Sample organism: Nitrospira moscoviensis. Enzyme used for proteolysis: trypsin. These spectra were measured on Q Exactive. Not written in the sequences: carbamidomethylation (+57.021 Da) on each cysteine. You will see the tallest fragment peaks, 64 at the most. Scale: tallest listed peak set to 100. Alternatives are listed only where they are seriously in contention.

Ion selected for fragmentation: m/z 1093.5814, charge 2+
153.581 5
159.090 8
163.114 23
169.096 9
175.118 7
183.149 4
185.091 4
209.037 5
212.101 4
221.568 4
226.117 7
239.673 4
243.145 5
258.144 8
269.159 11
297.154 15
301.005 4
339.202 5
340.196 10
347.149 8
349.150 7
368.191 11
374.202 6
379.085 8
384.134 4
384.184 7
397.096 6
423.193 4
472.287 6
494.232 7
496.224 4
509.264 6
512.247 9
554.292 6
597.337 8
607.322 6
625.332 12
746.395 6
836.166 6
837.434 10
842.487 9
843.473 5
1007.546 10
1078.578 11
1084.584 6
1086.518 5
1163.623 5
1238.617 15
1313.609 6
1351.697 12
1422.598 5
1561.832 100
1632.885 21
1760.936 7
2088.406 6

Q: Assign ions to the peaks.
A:
mz,ion
175.118,y1
472.287,y4
837.434,y7
1007.546,y9
1078.578,y10
1238.617,y11
1351.697,y12
1561.832,y14
1632.885,y15
1760.936,y17
258.144,b3
554.292,b7
625.332,b8
607.322,b8-H2O
597.337,a8
1084.584,precursor-H2O²⁺
169.096,PA internal
185.091,SP internal
226.117,PAG internal
297.154,PAGA internal
368.191,PAGAA internal

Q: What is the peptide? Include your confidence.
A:
1. GLSPAGAAPLLCAGITTYSPLR: 99%

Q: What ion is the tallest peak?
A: For m/z 1561.832, the assignment is y14: the last 14 residues (PLLCAGITTYSPLR), charge 1+.